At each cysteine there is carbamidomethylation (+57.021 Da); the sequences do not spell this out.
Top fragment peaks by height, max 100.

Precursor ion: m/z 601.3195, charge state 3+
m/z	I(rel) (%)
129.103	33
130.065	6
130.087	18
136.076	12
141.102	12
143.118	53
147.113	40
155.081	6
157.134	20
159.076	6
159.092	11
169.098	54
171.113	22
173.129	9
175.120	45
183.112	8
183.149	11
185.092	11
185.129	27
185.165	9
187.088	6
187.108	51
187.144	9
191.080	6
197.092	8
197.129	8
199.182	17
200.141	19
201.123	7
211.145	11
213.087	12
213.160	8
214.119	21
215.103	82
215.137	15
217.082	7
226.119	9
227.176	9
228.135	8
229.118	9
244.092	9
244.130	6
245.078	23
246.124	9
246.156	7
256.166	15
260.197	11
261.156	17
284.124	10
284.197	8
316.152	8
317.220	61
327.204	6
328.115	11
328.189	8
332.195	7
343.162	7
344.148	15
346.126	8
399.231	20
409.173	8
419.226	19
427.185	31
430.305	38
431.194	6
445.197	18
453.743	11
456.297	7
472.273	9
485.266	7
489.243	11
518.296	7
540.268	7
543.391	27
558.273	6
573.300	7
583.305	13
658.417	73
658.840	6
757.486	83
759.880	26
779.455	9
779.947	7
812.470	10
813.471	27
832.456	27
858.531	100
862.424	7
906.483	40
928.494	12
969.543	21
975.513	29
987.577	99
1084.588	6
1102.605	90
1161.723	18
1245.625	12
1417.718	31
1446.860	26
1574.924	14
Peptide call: GLITTAFEHGASVVSANK (prob. 99%)
Mods: none | Precursor error: -0.2 ppm | Cleavages seen: 12 of 17 | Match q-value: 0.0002 | Protein: Homoserine dehydrogenase (hom, A0ABY3YYX2) | Species: Streptomyces rimosus | Neutral mass: 1800.937 Da | Stretches of unproven order: G1-L2, F7-E8, G10-V13
Assigned peaks:
a2: 143.118
y1: 147.113
y1-H2O: 129.103
y14: 1417.718
y9: 832.456
y15²⁺: 759.880
b2: 171.113
y4: 419.226
y1-NH3: 130.087
y2: 261.156
y12: 1245.625
b3: 284.197
y5: 518.296
y3: 332.195
y10²⁺: 485.266
y13²⁺: 658.840
y2-NH3: 244.130

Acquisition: The origin of the sample is Streptomyces rimosus subsp. rimosus. Experimental condition: material: cells. The digestion used trypsin. Instrument = Q Exactive HF. The peak lists were processed by MaxQuant, which moves fragments of known charge to their 1+ m/z.